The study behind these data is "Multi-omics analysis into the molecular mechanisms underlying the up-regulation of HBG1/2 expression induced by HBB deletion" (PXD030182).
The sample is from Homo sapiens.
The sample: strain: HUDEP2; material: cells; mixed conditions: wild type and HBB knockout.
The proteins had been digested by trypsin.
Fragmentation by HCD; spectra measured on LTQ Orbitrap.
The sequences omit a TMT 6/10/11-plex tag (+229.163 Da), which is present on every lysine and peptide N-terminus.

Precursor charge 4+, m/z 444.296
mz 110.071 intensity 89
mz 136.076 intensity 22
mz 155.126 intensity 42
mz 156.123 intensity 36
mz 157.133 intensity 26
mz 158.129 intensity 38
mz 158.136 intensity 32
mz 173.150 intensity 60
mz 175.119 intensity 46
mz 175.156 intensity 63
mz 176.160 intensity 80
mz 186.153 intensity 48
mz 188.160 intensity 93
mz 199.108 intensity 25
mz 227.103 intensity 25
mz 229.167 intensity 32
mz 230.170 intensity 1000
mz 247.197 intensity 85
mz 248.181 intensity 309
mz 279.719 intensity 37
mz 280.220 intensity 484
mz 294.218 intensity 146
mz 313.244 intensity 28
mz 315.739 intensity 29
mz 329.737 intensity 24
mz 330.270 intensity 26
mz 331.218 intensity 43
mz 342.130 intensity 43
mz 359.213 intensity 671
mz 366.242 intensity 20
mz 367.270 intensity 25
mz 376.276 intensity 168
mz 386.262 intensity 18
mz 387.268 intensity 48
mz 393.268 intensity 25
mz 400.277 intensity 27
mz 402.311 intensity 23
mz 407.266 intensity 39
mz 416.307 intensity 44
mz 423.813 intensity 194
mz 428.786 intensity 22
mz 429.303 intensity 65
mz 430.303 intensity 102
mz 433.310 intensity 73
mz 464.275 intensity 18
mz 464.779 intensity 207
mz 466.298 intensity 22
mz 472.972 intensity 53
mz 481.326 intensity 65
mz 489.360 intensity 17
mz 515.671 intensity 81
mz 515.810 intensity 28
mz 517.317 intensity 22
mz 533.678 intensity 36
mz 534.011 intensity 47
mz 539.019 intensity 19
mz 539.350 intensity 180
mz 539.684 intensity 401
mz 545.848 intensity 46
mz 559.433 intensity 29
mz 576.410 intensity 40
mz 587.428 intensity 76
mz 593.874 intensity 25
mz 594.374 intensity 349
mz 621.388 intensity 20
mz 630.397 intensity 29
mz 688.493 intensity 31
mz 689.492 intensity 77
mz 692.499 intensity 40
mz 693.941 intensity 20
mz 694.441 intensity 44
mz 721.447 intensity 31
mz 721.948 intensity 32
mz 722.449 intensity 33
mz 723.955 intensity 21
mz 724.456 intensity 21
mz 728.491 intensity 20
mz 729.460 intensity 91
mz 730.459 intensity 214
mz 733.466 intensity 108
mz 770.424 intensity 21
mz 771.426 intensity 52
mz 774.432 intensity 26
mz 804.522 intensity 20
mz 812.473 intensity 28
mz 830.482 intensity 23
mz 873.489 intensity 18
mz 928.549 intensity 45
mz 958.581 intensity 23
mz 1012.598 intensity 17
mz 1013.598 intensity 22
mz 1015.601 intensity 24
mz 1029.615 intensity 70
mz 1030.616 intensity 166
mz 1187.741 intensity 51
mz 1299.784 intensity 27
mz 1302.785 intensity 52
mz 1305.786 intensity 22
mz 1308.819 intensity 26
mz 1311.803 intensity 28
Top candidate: KPEDIKK
ID confidence: firm, 99%
Molecular formula: C70[13C]16H148N14[15N]4O20
Theoretical neutral mass: 1773.1535 Da
Backbone bonds with an ion: 6 of 6
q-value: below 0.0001
Protein's organism: Homo sapiens
Neutral mass: 1773.155 Da
Residues whose order the peaks leave open: none
Assigned peaks:
- whole tag, 230.17
- b1++, 294.22
- y2++, 367.27
- y1, 376.28
- b3++, 407.27
- y3++, 423.81
- b4++, 464.78
- y4++, 481.33
- y5++, 545.85
- a1, 559.43
- b1, 587.43
- y6++, 594.37
- b4, 928.55
- y6, 1187.74